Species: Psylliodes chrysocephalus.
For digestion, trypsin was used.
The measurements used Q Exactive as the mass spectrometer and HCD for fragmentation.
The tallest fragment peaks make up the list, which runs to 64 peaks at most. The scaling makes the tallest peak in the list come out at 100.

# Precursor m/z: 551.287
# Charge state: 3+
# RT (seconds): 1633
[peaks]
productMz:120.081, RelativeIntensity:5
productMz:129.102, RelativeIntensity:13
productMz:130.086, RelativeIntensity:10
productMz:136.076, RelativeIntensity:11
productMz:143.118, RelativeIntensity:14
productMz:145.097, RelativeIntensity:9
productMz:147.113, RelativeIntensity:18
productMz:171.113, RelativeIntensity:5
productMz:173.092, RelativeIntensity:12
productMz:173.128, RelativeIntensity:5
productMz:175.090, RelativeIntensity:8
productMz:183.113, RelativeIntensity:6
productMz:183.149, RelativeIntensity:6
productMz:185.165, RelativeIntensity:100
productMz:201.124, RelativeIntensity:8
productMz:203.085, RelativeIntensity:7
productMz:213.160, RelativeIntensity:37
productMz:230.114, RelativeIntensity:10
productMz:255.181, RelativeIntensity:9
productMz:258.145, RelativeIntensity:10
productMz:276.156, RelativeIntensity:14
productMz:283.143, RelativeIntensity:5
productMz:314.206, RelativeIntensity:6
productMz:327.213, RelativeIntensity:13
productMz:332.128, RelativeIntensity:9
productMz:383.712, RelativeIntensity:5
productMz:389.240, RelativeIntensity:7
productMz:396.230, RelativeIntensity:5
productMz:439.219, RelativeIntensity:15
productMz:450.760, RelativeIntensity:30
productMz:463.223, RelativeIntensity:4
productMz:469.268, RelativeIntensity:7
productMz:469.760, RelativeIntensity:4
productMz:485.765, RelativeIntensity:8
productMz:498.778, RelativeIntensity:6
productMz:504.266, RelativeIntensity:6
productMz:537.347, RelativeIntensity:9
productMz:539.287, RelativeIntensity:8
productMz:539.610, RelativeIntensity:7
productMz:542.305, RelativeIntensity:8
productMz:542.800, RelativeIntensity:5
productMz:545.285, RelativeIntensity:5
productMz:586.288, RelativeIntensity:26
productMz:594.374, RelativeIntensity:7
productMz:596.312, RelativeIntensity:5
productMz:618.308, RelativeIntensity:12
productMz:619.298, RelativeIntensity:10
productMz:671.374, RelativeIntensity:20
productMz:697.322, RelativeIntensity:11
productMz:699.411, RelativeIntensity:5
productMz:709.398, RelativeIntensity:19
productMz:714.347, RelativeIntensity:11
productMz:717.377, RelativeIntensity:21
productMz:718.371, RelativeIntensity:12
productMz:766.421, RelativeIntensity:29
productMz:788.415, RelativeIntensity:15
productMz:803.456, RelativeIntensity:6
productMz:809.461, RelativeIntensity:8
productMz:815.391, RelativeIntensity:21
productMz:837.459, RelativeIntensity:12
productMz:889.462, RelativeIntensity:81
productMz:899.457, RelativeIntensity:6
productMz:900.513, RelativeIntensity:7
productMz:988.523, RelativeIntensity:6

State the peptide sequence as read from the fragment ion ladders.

The precursor has m/z 551.287 and charge 3+, which gives a neutral mass of 1650.839 Da.

We read the y series from the C-terminus, starting from water plus a proton (19.018):
y1 147.113: +128.095 = K
y2 276.156: +129.043 = E
y3 439.219: +163.063 = Y
y4 586.288: +147.069 = F
y5 714.347: +128.059 = Q
y6 815.391: +101.044 = T
From the final y ion to the full peptide (MH+): 836.46 = a gap, left open

Reading from the N-terminal end, the b series starts at a proton (1.007):
b2 171.113: +170.106 = tentatively A + V, or G + L/I, order unknown
b3 327.213: +156.100 = R
b5 537.347: +210.134 = tentatively L/I + P, order unknown
b6 594.374: +57.027 = G
b7 709.398: +115.024 = D
b8 766.421: +57.023 = G
b9 837.459: +71.038 = A

These steps get as far as [gap 170.106]R[gap 210.134]GDGATQFYEK, leaving the gaps open.

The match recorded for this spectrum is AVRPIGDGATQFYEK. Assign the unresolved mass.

The gap of 170.106 is AV, calculated 170.106.
The gap of 210.134 is PI, calculated 210.137.
The whole peptide comes to 1650.837 Da, against 1650.839 measured.

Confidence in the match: 99%
Identified fragments:
766.421,b8
586.288,y4
815.391,y6
709.398,b7
147.113,y1
439.219,y3
143.118,a2
276.156,y2
327.213,b3
129.102,y1-H2O
837.459,b9
136.076,Y immonium
697.322,y5-NH3
714.347,y5
230.114,internal GAT
130.086,y1-NH3
258.145,y2-H2O
537.347,b5
809.461,a9
594.374,b6
120.081,F immonium
171.113,b2
383.712,b8++
545.285,precursor-H2O+++
469.760,b10++
463.223,y8-H2O++